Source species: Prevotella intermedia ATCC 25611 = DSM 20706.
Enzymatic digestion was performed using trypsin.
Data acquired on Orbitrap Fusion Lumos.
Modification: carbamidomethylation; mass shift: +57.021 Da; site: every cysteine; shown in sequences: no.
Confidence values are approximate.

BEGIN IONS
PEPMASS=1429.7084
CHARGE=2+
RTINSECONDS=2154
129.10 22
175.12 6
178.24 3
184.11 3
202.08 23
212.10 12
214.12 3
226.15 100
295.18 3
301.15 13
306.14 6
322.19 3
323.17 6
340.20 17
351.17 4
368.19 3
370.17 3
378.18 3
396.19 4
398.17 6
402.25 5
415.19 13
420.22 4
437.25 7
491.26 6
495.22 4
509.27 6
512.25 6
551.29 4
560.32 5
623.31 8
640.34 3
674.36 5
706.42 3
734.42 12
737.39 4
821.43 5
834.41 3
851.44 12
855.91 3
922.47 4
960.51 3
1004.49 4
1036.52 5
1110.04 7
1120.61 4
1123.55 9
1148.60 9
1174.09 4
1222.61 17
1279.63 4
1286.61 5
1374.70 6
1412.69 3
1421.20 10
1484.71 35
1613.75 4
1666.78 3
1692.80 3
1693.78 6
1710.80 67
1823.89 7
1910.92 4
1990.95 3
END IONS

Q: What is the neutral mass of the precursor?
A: 2857.402 Da, i.e. (m/z − 1.00728) × 2.

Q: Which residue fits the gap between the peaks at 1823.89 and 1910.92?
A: The step is 87.03; serine (S) has residue mass 87.03 and matches it.

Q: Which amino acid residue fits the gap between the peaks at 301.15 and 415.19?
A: Observed difference: 114.04. Matching residue: asparagine (N). Residue mass: 114.04.

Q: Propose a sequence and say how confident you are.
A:
- SNVNPKPNPSLPEPTYSNTFNGTGGIR (99%)

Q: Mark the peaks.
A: 175.12 y1 | 184.11 internal NP-28 | 202.08 b2 | 212.10 internal NP | 214.12 internal NV | 226.15 internal PK | 301.15 b3 | 340.20 internal NPK | 396.19 internal PNPS | 398.17 b4-17 | 402.25 y4 | 415.19 b4 | 437.25 internal NPKP | 495.22 b5-17 | 509.27 internal PNPSL | 512.25 b5 | 560.32 y6 | 623.31 b6-17 | 640.34 b6 | 674.36 y7 | 737.39 b7 | 821.43 y8 | 834.41 b8-17 | 851.44 b8 | 855.91 y16^2 | 922.47 y9 | 1004.49 y19^2 | 1036.52 y10 | 1110.04 y21^2 | 1120.61 a11 | 1123.55 y11 | 1148.60 b11 | 1174.09 y22^2 | 1222.61 y23^2 | 1279.63 y24^2 | 1286.61 y12 | 1374.70 b13 | 1421.20 prec-17^2 | 1484.71 y14 | 1613.75 y15 | 1692.80 y16-18 | 1693.78 y16-17 | 1710.80 y16 | 1823.89 y17 | 1910.92 y18 | 1990.95 y19-17